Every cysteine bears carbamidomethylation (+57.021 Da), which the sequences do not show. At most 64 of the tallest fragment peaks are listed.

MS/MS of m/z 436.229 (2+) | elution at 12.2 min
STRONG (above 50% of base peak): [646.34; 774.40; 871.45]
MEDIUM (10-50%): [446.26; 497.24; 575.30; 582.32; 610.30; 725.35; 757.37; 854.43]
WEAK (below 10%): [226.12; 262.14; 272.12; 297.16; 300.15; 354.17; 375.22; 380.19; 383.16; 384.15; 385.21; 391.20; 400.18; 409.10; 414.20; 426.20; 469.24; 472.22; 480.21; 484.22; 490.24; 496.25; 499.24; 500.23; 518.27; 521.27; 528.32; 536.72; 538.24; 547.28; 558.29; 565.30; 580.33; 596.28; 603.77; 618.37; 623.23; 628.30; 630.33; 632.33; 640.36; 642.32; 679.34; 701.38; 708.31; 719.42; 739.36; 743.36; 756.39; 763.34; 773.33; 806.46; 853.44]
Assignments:
mz,ion
262.14,y2 +DK
375.22,y3 +L
446.26,y4 +A
575.30,y5 +E
646.34,y6 +A
774.40,y7 +Q
226.12,b2 +PQ
297.16,b3 +A
426.20,b4 +E
497.24,b5 +A
725.35,b7 +LD
756.39,y7-H2O
757.37,y7-NH3
480.21,b5-NH3
708.31,b7-NH3
469.24,a5
871.45,p
272.12,int AEA
300.15,int ALD
385.21,int AEAL
400.18,int QAEA
Putative peptide: PQAEALDK (very strong)
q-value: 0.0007
Specificity: one end was not made by the enzyme

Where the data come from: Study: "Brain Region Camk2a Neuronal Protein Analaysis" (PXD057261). The material is from Mus musculus. Proteolysis was carried out with trypsin. Instrument used: timsTOF Pro.